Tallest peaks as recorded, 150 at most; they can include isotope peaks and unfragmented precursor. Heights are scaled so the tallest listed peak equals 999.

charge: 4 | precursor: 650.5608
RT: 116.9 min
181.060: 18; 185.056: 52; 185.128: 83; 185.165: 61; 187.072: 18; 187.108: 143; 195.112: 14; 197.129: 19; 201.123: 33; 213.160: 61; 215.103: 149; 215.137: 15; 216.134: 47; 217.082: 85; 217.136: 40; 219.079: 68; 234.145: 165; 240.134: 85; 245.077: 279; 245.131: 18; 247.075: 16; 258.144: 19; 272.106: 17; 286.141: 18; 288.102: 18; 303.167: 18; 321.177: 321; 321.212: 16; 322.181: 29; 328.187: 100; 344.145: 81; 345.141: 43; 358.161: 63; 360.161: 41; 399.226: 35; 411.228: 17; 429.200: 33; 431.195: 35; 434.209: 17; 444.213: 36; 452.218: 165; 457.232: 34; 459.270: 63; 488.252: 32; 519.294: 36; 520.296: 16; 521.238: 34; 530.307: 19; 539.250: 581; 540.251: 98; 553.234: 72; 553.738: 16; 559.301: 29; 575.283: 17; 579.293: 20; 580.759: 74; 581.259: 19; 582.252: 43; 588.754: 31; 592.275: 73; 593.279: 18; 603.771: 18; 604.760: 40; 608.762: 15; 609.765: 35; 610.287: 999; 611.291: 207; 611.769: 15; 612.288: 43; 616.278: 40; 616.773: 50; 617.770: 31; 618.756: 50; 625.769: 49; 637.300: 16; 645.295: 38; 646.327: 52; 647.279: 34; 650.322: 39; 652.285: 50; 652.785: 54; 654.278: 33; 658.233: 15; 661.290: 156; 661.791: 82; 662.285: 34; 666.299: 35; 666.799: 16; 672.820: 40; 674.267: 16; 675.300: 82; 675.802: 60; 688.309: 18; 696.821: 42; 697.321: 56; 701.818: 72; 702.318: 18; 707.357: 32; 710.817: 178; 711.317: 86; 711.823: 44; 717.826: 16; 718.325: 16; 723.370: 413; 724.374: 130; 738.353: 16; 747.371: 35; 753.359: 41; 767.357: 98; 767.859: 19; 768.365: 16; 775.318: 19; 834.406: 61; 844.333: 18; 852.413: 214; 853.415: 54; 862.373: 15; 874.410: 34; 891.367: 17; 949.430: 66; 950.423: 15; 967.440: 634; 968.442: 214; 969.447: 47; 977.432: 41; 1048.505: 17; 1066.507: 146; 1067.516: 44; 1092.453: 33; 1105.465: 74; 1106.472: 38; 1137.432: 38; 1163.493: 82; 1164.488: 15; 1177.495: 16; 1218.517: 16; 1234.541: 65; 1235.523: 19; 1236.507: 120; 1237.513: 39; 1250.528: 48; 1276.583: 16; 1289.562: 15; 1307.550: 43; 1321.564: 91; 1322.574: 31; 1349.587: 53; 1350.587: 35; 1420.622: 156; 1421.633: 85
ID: VSAGEDDTSKDMLALVDELASMSSK [very high]
Cleavages seen: 18 of 24 | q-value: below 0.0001 | Organism: Bacillus subtilis | Precursor neutral mass: 2598.214 Da | Order taken from the database: V1-S2, G4-E5, S9-D11, S24-K25
Labelled peaks: 234.145 = y2 +SK, 321.177 = y3 +S, 452.218 = y4 +M, 539.250 = y5 +S, 610.287 = y6 +A, 723.370 = y7 +L, 852.413 = y8 +E, 967.440 = y9 +D, 1066.507 = y10 +V, 187.108 = b2 +VS, 258.144 = b3 +A, 444.213 = b5 +GE, 674.267 = b7 +DD, 775.318 = b8 +T, 1105.465 = b11 +SKD, 553.234 = b11(2+), 1236.507 = b12 +M, 618.756 = b12(2+), 1349.587 = b13 +L, 675.300 = b13(2+), 1420.622 = b14 +A, 710.817 = b14(2+), 767.357 = b15(2+) +L, 874.410 = b17(2+) +VD, 216.134 = y2-H2O, 303.167 = y3-H2O, 434.209 = y4-H2O, 521.238 = y5-H2O, 592.275 = y6-H2O, 834.406 = y8-H2O, 949.430 = y9-H2O, 1048.505 = y10-H2O, 240.134 = b3-H2O, 844.333 = b9-H2O, 666.299 = b13-H2O(2+), 701.818 = b14-H2O(2+), 185.128 = int LA, 185.165 = int LV-CO, 187.072 = int GE, 213.160 = int LV, 215.103 = int VD, 217.082 = int DT, 217.136 = int ML-CO, 219.079 = int SM, 245.077 = int ED, 245.131 = int ML, 247.075 = int DM, 328.187 = int LVD, 344.145 = int VDE, 345.141 = int SAGE, 358.161 = int DEL, 360.161 = int DML, 399.226 = int ALVD, 429.200 = int DELA, 431.195 = int DMLA, 457.232 = int LVDE, 488.252 = int KDML, 322.181 = y3 iso1, 540.251 = y5 iso1, 553.738 = b11(2+) iso1, 593.279 = y6-H2O iso1, 611.291 = y6 iso1, 612.288 = y6 iso2, 666.799 = b13-H2O(2+) iso1, 675.802 = b13(2+) iso1, 702.318 = b14-H2O(2+) iso1, 711.317 = b14(2+) iso1, 711.823 = b14(2+) iso2, 724.374 = y7 iso1, 767.859 = b15(2+) iso1, 768.365 = b15(2+) iso2, 853.415 = y8 iso1, 968.442 = y9 iso1, 969.447 = y9 iso2, 1067.516 = y10 iso1, 1106.472 = b11 iso1, 1237.513 = b12 iso1, 1350.587 = b13 iso1, 1421.633 = b14 iso1

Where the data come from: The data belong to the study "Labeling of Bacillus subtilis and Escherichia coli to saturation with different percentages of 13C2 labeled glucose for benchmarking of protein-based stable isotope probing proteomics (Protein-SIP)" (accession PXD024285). Species listed for the study: Escherichia coli and Bacillus subtilis subsp. subtilis 6051-HGW. Experimental condition: strain: ATCC 6051; material: cells; medium: Bacillus minimal medium with glucose; treatment: glucose-2-13C labeling; dose: 0% 13C2 glucose (natural abundance). Proteins were proteolysed with trypsin. The instrument in this experiment was Q Exactive Plus; ions were fragmented by HCD.